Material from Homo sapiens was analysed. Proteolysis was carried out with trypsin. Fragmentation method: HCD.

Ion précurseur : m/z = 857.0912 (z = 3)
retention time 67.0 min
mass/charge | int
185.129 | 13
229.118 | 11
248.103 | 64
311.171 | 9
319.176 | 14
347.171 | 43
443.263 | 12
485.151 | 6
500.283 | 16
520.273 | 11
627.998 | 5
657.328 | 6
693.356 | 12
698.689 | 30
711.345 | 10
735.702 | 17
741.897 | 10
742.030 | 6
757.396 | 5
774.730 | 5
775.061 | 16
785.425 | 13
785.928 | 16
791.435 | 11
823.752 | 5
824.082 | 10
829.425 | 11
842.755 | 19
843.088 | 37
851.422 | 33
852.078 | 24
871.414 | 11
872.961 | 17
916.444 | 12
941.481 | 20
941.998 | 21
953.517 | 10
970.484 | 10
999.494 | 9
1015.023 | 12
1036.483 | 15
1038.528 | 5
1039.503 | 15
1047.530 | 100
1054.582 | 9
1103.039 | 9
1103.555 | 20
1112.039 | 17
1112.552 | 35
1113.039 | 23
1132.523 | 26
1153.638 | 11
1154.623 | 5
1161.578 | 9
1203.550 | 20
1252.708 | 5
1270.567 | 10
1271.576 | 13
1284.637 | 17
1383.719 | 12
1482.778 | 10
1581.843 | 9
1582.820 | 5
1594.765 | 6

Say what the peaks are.
443.263 y5 | 500.283 y6 | 757.396 y8 | 1284.637 y13 | 1383.719 y14 | 1482.778 y15 | 741.897 y15^2 | 1581.843 y16 | 791.435 y16^2 | 872.961 y17^2 | 941.481 y18^2 | 1047.530 y20^2 | 1112.039 y21^2 | 1161.578 y22^2 | 774.730 y22^3 | 823.752 y23^3 | 248.103 b2 | 347.171 b3 | 1112.552 b20^2 | 1038.528 y20-H2O^2 | 1103.039 y21-H2O^2 | 1103.555 y21-NH3^2 | 1132.523 b21-NH3^2 | 1203.550 b23-NH3^2 | 319.176 a3 | 851.422 p-NH3^3 | 229.118 int. VE | 711.345 int. PDHYVV | 824.082 y23^3 iso1

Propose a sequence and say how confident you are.
(carb)-GFVEPDHYVVVGAQRDAWGPGAAK (confidence 99%)